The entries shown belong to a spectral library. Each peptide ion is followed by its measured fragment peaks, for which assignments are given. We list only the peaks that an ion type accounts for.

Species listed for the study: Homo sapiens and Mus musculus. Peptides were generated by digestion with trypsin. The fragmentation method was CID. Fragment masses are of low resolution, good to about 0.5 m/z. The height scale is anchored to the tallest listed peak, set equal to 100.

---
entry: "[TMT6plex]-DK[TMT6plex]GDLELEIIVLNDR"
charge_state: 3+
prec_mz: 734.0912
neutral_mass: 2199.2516
peakList:
  437.94: 100  # b4++
  559.03: 29  # b6++
  679.84: 80  # b8++
  721.48: 5  # y12++
  793.16: 28  # b10++
  842.74: 39  # y7+ or b11++
  928.90: 15  # y14++
  1013.49: 10  # b14++
  1084.82: 6  # y9+
  1213.86: 2  # y10+
  1326.93: 20  # y11+
  1327.80: 7  # y11+ 13C
  1359.05: 2  # b8+
Confidence: very strong, 99%